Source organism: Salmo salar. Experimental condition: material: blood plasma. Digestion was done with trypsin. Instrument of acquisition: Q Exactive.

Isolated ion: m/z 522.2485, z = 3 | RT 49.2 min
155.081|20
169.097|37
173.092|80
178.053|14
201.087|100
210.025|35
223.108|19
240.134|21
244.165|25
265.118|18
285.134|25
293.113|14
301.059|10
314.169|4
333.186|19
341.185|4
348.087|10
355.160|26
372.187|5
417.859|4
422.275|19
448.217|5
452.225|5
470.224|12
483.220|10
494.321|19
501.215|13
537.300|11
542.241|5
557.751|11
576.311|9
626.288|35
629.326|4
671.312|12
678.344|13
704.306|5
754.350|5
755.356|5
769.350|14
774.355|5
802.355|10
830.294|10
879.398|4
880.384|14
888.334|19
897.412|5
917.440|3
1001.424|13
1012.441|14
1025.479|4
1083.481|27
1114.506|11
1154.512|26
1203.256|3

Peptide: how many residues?
14 residues.

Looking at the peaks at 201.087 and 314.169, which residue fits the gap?
Gap 113.082: leucine or isoleucine (L/I), residue mass 113.084.

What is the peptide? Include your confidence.
AELPAADQCEDFKK (almost certain, 99%)

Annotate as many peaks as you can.
  422.275 y3
  537.300 y4
  769.350 y6
  897.412 y7
  1012.441 y8
  1083.481 y9
  542.241 y9^2
  1154.512 y10
  626.288 y11^2
  417.859 y11^3
  201.087 b2
  314.169 b3
  879.398 y7-18
  880.384 y7-17
  173.092 a2
  169.097 int PA
  240.134 int PAA
  348.087 int CED
  355.160 int PAAD
  483.220 int PAADQ